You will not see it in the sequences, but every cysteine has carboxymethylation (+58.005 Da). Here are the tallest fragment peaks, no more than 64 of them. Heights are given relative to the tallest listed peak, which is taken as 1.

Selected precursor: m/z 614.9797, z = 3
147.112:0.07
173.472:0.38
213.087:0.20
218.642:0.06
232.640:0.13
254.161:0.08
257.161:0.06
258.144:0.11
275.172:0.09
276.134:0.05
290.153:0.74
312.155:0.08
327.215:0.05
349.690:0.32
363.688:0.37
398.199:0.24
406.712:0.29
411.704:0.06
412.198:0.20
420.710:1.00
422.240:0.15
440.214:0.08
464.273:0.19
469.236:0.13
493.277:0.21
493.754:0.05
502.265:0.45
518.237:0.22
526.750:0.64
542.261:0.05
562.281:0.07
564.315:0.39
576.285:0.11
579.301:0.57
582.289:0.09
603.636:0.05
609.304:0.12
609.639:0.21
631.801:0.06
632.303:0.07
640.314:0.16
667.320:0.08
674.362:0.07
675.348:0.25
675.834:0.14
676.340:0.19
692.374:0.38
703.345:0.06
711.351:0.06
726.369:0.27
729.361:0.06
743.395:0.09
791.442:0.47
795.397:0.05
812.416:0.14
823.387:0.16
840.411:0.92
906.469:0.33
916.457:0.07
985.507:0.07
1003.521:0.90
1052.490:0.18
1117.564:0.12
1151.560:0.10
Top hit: RLGHDFNPDVQAAFQK [99%]
Modified residues: none; Formula: C82H123N25O24; Theoretical neutral mass: 1841.9173 Da; Intensity explained: 86%; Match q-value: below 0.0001
Fragment assignments:
  147.112 y1
  213.087 int(PD)
  232.640 b4++
  257.161 y2-H2O
  258.144 y2-NH3
  275.172 y2
  276.134 int(FQ)
  290.153 b5++
  312.155 int(PDV)
  327.215 b3
  363.688 b6++
  411.704 b7-H2O++
  412.198 b7-NH3++
  420.710 b7++
  422.240 y3
  440.214 int(PDVQ)
  464.273 b4
  469.236 b8++
  493.277 y4
  493.754 y9-NH3++
  502.265 y9++
  518.237 b9-NH3++
  526.750 b9++
  564.315 y5
  576.285 b10++
  579.301 b5
  582.289 int(PDVQAA)
  609.304 precursor-NH3+++
  609.639 precursor-NH3+++ isotope
  631.801 b11-NH3++
  632.303 b11-NH3++ isotope
  640.314 b11++
  667.320 b12-NH3++
  675.348 y6-NH3
  675.834 b12++
  676.340 b12++ isotope
  692.374 y6
  711.351 b13++
  726.369 b6
  791.442 y7
  812.416 a7
  823.387 b7-NH3
  840.411 b7
  906.469 y8
  985.507 y9-H2O
  1003.521 y9
  1052.490 b9
  1117.564 y10
  1151.560 b10

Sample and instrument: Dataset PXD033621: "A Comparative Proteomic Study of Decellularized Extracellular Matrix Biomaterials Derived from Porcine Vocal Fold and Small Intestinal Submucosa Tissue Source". Sample organism: Sus scrofa. The protease here was trypsin. Measurements were performed with Orbitrap Fusion as the instrument.